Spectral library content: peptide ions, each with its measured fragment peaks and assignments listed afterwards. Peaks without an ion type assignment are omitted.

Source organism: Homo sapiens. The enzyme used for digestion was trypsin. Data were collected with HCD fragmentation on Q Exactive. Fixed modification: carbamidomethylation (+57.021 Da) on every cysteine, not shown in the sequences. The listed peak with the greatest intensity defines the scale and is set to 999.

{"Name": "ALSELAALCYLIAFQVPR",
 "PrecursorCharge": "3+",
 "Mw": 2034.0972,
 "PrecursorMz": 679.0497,
 "mz_values": [157.135, 175.121, 255.148, 272.175, 330.171, 371.241, 401.206, 472.262, 499.309, 585.322, 646.372, 656.368, 717.411, 769.438, 830.500, 943.568, 1106.647, 1266.652],
 "intensity_values": [355, 202, 103, 325, 140, 169, 133, 112, 192, 119, 632, 163, 999, 107, 781, 262, 185, 135],
 "assignment": ["a2", "y1", "y2-NH3", "y2", "int LSE", "y3", "b4", "int FQVP", "y4", "b6", "y5", "b7", "y6", "b8", "y7", "y8", "y9", "y10"]}
Confidence in the match: 0.99

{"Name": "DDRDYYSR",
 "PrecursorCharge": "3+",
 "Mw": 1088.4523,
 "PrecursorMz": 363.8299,
 "mz_values": [88.040, 112.089, 136.077, 175.121, 245.128, 262.153, 425.214, 487.720, 502.194, 665.259],
 "intensity_values": [217, 298, 999, 228, 75, 449, 251, 77, 165, 125],
 "assignment": ["a1", "imm(R-NH3)", "imm(Y)", "y1", "y2-NH3", "y2", "y3", "y7++", "b4", "b5"]}
Confidence in the match: 0.99